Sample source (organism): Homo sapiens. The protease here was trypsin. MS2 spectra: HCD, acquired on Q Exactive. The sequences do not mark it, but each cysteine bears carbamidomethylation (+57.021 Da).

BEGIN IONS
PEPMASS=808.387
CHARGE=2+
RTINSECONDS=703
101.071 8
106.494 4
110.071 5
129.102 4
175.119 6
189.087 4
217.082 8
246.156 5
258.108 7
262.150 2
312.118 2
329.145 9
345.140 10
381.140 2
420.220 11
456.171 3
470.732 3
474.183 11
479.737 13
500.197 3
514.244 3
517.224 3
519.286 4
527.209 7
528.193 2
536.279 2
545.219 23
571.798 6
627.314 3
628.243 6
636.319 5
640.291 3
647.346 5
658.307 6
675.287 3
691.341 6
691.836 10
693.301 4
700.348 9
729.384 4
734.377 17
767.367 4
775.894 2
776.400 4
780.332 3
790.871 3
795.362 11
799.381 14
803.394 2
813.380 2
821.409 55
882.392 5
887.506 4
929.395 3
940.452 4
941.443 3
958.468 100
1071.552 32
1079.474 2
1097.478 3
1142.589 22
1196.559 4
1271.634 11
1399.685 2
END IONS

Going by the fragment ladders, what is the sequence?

Since the precursor at m/z 808.387 has charge 2+, its neutral mass is 1614.759 Da.

Reading from the C-terminal end, the y series starts at water plus a proton (19.018):
y1 175.119: +156.101 = R
y2 262.150: +87.031 = S
y4 420.220: +158.070 = possibly A + S, or G + T
y5 519.286: +99.066 = V
y6 647.346: +128.060 = Q
y7 734.377: +87.031 = S
y8 821.409: +87.032 = S
y9 958.468: +137.059 = H
y10 1071.552: +113.084 = L/I
y11 1142.589: +71.037 = A
y12 1271.634: +129.045 = E
y13 1399.685: +128.051 = Q
Last y ion to whole peptide (MH+): 216.08 = possibly D + T, or E + S

b fragments, read from the N-terminus, starting with one proton (1.007):
b2 217.082: +216.075 = possibly D + T, or E + S
b3 345.140: +128.058 = Q
b4 474.183: +129.043 = E
b5 545.219: +71.036 = A
b6 658.307: +113.088 = L/I
b7 795.362: +137.055 = H
b8 882.392: +87.030 = S
b10 1097.478: +215.086 = possibly N + T, or Q + S
b11 1196.559: +99.081 = V

Partial sequence: [gap 216.075]QEALHSSQV[gap 158.070]SR. Any L could be I.

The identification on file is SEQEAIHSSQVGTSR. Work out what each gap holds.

Gap 216.075 -> SE (216.075)
Gap 158.070 -> GT (158.069)
Total: 1614.760 Da calculated, 1614.759 Da from the precursor.

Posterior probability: 0.99
Peaks accounted for:
101.071	imm Q
110.071	imm H
175.119	y1
189.087	a2
217.082	b2
258.108	int(EQ)
262.150	y2
329.145	int(QEA)
345.140	b3
420.220	y4
456.171	b4-H2O
470.732	y9-H2O^2
474.183	b4
479.737	y9^2
517.224	a5
519.286	y5
527.209	b5-H2O
528.193	b5-NH3
536.279	y10^2
545.219	b5
571.798	y11^2
627.314	y12-H2O^2
636.319	y12^2
640.291	b6-H2O
647.346	y6
658.307	b6
691.341	y13-H2O^2
691.836	y13-NH3^2
700.348	y13^2
734.377	y7
767.367	a7
795.362	b7
799.381	parent-H2O^2
803.394	y8-H2O
821.409	y8
882.392	b8
940.452	y9-H2O
941.443	y9-NH3
958.468	y9
1071.552	y10
1079.474	b10-H2O
1097.478	b10
1142.589	y11
1196.559	b11
1271.634	y12
1399.685	y13